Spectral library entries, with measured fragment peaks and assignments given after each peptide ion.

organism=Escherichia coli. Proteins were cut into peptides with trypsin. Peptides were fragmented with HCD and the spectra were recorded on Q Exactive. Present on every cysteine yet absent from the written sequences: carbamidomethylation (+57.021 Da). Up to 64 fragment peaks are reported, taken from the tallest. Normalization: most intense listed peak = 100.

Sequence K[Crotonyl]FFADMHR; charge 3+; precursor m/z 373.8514
BEGIN PEAKS
103.054 (3)
104.053 (9) immonium M
110.072 (10) immonium H
112.087 (1) immonium R-NH3
120.081 (100) immonium F
129.102 (8)
140.144 (1)
152.094 (1)
152.107 (83)
152.120 (2)
156.076 (1)
156.593 (6) y2 2+
158.092 (1) y1-NH3
166.086 (7)
169.134 (6) a1
175.119 (21) y1
185.092 (2)
191.119 (6) FA-CO internal
219.112 (3) FA internal
222.113 (7) y3 2+
232.629 (2)
252.146 (1)
267.150 (14)
269.106 (2) MH internal
279.625 (1) y4 2+
283.154 (2)
285.010 (4)
286.009 (2)
287.007 (7)
287.151 (2)
288.007 (1)
288.134 (1)
295.147 (5) y2-NH3
312.178 (19) y2
315.145 (5) y5 2+
316.202 (25) a2
344.197 (7) b2
355.070 (5)
355.135 (5)
357.068 (7)
358.066 (2)
381.214 (5)
388.680 (4) y6 2+
443.218 (19) y3
464.247 (4)
491.263 (8) b3
547.287 (2)
558.247 (18) y4
559.243 (3)
629.282 (28) y5
631.279 (1)
776.349 (12) y6
923.411 (4) y7
1071.120 (1)
END PEAKS
Certainty: almost certain, 99%

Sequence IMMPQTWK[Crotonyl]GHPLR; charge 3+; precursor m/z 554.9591
BEGIN PEAKS
101.071 (6) immonium Q
104.053 (26) immonium M
110.072 (15) immonium H
115.087 (17)
120.081 (4)
124.112 (6)
130.065 (3)
136.076 (3)
152.107 (34)
159.092 (7) immonium W
166.053 (3)
169.134 (76)
173.128 (10)
175.119 (23) y1
183.149 (4) PL-CO internal
187.091 (6)
198.124 (13) PQ-CO internal
201.106 (4)
201.124 (4)
211.144 (2) PL internal
217.137 (100) a2
226.119 (38) PQ internal
228.105 (3)
235.093 (4)
245.132 (58) b2
260.139 (3)
309.156 (4) PQT-H2O internal
319.173 (3)
327.167 (13) PQT internal
357.159 (2) MPQ internal
368.230 (4) y3-NH3
385.256 (53) y3
388.233 (4) y6 2+
423.900 (4)
424.228 (5)
429.903 (16) y10 3+
481.273 (7) y7 2+
522.315 (9) y4
522.788 (4) y8-H2O 2+
531.795 (13) y8 2+
540.775 (3)
547.283 (2)
578.312 (5)
578.801 (3)
579.337 (35) y5
586.820 (9) y9-H2O 2+
587.315 (15) y9-NH3 2+
595.823 (5) y9 2+
626.832 (16)
635.348 (10) y10-H2O 2+
644.353 (44) y10 2+
646.815 (4)
675.327 (13)
709.869 (8) y11 2+
731.872 (9)
732.364 (4)
775.458 (24) y6
875.448 (2)
903.445 (5)
961.535 (20) y7
1062.586 (43) y8
1173.609 (4) y9-NH3
1190.648 (12) y9
1287.678 (5)
END PEAKS
Certainty: almost certain, 99%

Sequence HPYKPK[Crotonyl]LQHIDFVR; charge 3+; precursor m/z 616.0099
BEGIN PEAKS
110.072 (100) immonium H
129.102 (30)
136.076 (4) immonium Y
138.066 (2)
143.082 (1)
152.107 (22)
157.133 (11)
160.062 (1)
175.119 (16) y1
185.129 (5)
218.149 (1)
233.129 (21) PY-CO internal
235.119 (27) b2
254.150 (1)
261.123 (10) PY internal
266.184 (3) PK[Crotonyl]-CO internal
272.161 (1)
292.166 (7) YK internal
294.179 (8) PK[Crotonyl] internal
380.171 (15) b3-H2O
389.217 (4) PYK internal
393.716 (9) y6 2+
407.265 (5) PK[Crotonyl]L internal
414.270 (1)
421.256 (20) y3
466.281 (1)
521.796 (1) b8-H2O 2+
530.798 (2) b8 2+
535.323 (3) PK[Crotonyl]LQ internal
536.281 (17) y4
542.331 (2)
570.325 (12) y13 3+
576.326 (4)
585.834 (1)
590.323 (3) b9-H2O 2+
604.331 (5)
610.005 (14) p-H2O 3+
610.339 (25) p-NH3 3+
612.348 (2) y9 2+
641.400 (2)
649.367 (15) y5
652.357 (1) y10-NH3 2+
652.869 (1)
660.874 (40) y10 2+
704.381 (3) b11-H2O 2+
712.437 (2)
716.410 (2) y11-NH3 2+
724.922 (16) y11 2+
733.389 (1)
786.424 (19) y6
806.450 (2) y12 2+
806.953 (4)
827.451 (5) b13-H2O 2+
846.453 (1)
854.984 (9) y13 2+
897.448 (2) y7-NH3
900.495 (2)
914.490 (11) y7
1027.565 (8) y8
1042.581 (1) b8-H2O
1045.528 (4)
1223.686 (2) y9
1320.743 (21) y10
1322.730 (4)
END PEAKS
Certainty: almost certain, 99%

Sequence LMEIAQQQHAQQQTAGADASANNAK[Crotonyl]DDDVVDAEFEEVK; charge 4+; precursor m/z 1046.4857
BEGIN PEAKS
101.071 (4) immonium Q
120.081 (4) immonium F
130.087 (8) y1-NH3
147.113 (15) y1
152.107 (100)
159.077 (3) AS internal
169.134 (19)
217.137 (22) a2
245.132 (17) b2
246.182 (10) y2
257.125 (5) QQ internal
261.092 (4) ME internal
268.165 (3) AK[Crotonyl] internal
300.130 (7) ANN internal
312.156 (7) K[Crotonyl]D internal
346.089 (6) DDD internal
357.214 (8) y3-H2O
374.175 (30) b3
375.225 (9) y3
382.207 (6) NAK[Crotonyl] internal
406.162 (7) EFE internal
441.174 (3)
445.157 (4) DDDV internal
445.211 (6) MEIA internal
458.199 (7)
487.258 (7) b4
504.266 (9) y4
542.209 (11) K[Crotonyl]DDD internal
544.227 (5)
558.293 (5) b5
651.336 (24) y5
686.351 (3) b6
703.846 (4) b12 2+
767.884 (8) b13 2+
768.372 (6)
772.320 (5)
780.376 (13) y6
809.389 (5) b14-H2O 2+
809.894 (8) b14-NH3 2+
814.422 (4) b7
818.391 (6) b14 2+
820.337 (4)
845.411 (3) b15-NH3 2+
851.419 (20) y7
853.907 (4) b15 2+
966.443 (50) y8
975.450 (4) b18 2+
1065.512 (47) y9
1079.527 (4) b9
1150.549 (7) b10
1164.577 (11) y10
1239.575 (4) b24 2+
1240.057 (6)
1278.625 (9) b11
1279.613 (11) y11
1280.596 (7)
1394.634 (9) y12
1406.690 (8) b12
1407.659 (7)
1509.657 (26) y13
1511.638 (7)
1534.710 (6)
1705.793 (9) y14
1706.793 (16) y14 13C
END PEAKS
Certainty: almost certain, 99%